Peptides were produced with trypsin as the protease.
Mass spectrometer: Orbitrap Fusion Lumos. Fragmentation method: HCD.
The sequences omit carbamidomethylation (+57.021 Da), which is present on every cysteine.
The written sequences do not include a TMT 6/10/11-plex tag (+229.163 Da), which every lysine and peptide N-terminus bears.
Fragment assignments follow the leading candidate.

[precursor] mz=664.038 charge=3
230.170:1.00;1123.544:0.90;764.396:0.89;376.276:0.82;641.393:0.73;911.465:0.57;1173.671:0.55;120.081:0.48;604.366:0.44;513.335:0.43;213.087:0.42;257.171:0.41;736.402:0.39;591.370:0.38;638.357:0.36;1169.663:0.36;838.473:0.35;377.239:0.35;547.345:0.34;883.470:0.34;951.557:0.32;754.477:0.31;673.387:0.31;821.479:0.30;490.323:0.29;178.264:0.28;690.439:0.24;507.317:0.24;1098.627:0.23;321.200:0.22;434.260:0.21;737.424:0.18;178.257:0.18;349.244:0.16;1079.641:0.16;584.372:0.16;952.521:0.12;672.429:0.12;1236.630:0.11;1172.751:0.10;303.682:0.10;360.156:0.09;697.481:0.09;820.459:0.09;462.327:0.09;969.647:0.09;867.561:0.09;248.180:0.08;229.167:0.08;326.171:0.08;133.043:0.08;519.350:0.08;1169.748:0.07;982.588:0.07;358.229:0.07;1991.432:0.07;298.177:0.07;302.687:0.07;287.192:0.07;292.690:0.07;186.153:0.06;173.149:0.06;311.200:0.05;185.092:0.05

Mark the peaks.
y1 376.276 | y2 513.335 | y2 2+ 257.171 | y3 584.372 | y3 2+ 292.690 | y4 641.393 | y4 2+ 321.200 | y5 754.477 | y6 867.561 | y7 982.588 | y8 1079.641 | b1 287.192 | b2 434.260 | b3 547.345 | b4 604.366 | b5 764.396 | b6 911.465 | b8 1123.544 | b9 1236.630 | a3 519.350 | a5 736.402 | a6 883.470 | PD-CO internal 185.092 | PD internal 213.087 | PDI internal 326.171 | FPD internal 360.156 | immonium F 120.081 | immonium C(cam) 133.043 | tag ion 230.170

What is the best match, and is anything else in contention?
GFLGCFPDIIGAHK
Confidence: 0.99